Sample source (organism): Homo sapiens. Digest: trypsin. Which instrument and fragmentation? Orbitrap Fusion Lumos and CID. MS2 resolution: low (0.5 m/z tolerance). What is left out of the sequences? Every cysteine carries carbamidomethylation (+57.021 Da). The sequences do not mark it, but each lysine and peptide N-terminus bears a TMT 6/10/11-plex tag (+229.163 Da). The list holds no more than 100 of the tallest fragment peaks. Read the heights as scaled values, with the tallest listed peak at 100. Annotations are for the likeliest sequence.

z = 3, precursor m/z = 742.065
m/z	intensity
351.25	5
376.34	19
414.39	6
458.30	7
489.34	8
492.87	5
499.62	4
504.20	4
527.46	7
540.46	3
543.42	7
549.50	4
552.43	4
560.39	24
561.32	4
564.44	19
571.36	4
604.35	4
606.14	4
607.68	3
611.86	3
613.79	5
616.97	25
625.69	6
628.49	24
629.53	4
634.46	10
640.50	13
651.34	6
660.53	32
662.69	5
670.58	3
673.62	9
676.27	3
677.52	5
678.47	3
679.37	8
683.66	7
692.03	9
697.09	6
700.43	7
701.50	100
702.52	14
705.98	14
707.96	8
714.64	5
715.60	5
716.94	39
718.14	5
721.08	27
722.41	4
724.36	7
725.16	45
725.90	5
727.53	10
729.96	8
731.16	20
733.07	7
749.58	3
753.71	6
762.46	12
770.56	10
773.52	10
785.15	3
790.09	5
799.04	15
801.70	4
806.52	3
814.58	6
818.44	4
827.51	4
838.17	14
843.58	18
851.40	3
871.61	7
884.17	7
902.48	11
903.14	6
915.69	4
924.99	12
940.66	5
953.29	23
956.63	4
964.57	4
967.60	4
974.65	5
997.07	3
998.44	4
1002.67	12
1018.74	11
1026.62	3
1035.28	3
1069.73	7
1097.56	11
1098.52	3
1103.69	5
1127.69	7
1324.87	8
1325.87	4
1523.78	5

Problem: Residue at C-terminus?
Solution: K = lysine.

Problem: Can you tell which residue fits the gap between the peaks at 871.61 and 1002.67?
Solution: Observed difference: 131.06. Matching residue: methionine (M). Residue mass: 131.04.

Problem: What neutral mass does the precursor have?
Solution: 2223.173 Da, i.e. (m/z − 1.00728) × 3.

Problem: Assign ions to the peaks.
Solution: 376.34 -> y1; 489.34 -> y2 or b3; 560.39 -> b4; 604.35 -> y3; 611.86 -> y8^2; 616.97 -> b10-H2O^2; 677.52 -> y9^2; 701.50 -> y4; 702.52 -> y4+i; 705.98 -> b11^2; 762.46 -> b12^2; 770.56 -> b6; 814.58 -> y5; 843.58 -> a7; 871.61 -> b7; 924.99 -> b15^2; 956.63 -> y6-H2O; 974.65 -> y6; 1002.67 -> b8; 1523.78 -> b12

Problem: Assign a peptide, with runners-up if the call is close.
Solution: {"STAAPLTMTM[Oxidation]CLPDLK": "99%"}

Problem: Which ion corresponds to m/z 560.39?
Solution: The ion b4 gives the peak at m/z 560.39; it corresponds to the first 4 residues (STAA), charge 1+.